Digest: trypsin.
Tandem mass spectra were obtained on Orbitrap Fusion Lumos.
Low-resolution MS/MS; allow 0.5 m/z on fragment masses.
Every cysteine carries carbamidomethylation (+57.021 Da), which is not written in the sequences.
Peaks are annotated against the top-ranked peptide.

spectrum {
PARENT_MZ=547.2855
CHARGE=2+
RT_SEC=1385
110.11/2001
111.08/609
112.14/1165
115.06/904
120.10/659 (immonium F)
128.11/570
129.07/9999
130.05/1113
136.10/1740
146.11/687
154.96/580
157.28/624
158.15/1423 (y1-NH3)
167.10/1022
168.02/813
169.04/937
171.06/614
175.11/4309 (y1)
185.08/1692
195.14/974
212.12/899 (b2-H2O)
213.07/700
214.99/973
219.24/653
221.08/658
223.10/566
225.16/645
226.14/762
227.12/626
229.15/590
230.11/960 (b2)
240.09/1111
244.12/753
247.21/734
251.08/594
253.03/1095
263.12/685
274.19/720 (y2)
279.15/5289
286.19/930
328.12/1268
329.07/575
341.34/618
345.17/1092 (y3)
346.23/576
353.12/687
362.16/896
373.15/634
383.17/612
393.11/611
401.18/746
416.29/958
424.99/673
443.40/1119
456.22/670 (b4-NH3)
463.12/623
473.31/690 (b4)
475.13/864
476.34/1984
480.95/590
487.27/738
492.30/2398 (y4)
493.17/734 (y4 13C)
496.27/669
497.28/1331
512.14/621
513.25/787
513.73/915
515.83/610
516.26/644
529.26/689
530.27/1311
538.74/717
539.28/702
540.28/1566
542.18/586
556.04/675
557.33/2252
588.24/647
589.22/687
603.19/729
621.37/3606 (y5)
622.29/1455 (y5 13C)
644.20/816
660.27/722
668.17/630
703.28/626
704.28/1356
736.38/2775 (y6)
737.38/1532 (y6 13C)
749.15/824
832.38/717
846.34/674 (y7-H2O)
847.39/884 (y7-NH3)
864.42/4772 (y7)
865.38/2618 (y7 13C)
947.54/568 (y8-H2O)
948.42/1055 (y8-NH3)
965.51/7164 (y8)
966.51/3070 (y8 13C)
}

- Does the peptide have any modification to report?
  None to report.

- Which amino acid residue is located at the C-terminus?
  R (arginine).

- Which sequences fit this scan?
  1. KTQDEFAVR (0.99)

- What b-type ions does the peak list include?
  b2 and b4.

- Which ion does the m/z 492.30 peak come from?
  Identity of m/z 492.30: y4 - the last 4 residues (FAVR), charge 1+.

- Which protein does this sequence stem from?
  acetyl-CoA C-acyltransferase (CHLRE_17g723650v5, A8J6J6), residues 209 to 217.

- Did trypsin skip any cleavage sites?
  Cleavage was missed after K1, for a total of 1.